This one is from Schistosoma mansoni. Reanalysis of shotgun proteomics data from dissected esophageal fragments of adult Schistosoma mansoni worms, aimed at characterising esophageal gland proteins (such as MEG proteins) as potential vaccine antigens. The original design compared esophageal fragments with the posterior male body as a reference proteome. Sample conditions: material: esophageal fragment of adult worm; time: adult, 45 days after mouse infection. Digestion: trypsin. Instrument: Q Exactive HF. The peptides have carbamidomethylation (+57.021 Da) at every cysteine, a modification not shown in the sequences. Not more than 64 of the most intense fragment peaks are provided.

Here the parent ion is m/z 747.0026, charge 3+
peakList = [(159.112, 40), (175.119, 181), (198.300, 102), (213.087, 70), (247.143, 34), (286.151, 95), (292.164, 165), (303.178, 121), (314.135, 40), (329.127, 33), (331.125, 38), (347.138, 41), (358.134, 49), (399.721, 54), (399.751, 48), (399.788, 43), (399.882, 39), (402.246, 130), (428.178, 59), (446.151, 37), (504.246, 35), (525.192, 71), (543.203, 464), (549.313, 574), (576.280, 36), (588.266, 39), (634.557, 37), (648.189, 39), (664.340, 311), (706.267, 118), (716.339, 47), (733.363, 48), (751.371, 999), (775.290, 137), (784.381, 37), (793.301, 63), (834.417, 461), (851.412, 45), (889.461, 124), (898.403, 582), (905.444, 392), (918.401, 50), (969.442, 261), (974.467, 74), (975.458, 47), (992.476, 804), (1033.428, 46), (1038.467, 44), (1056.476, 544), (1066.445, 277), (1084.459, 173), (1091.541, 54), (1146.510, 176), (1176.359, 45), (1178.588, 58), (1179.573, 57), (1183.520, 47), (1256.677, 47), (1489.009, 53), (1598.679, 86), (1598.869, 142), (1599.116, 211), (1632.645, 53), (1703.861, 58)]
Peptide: YKPDTNDYSVSAM[Oxidation]SDFVQR [0.99]
Modified residues: oxidation on M13 | Calculated monoisotopic mass: 2237.9899 Da | Mass error: -1.8 ppm | Matched intensity: 71% | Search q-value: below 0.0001 | Order not fixed by the main ion series: P3-D4, T5-S9
Explained peaks:
* 175.119 = y1
* 213.087 = int. PD
* 247.143 = int. FV
* 286.151 = y2-NH3
* 292.164 = b2
* 303.178 = y2
* 314.135 = int. PDT
* 331.125 = int. DTN
* 402.246 = y3
* 428.178 = int. PDTN
* 446.151 = int. DTND
* 504.246 = b4
* 543.203 = int. PDTND
* 549.313 = y4
* 588.266 = b5-NH3
* 664.340 = y5
* 706.267 = int. PDTNDY
* 733.363 = y6-H2O
* 751.371 = y6
* 898.403 = y7
* 905.444 = y8-CH4SO
* 969.442 = y8
* 992.476 = y9-CH4SO
* 1038.467 = y18^2
* 1056.476 = y9
* 1066.445 = b9-H2O
* 1084.459 = b9
* 1091.541 = y10-CH4SO
* 1183.520 = b10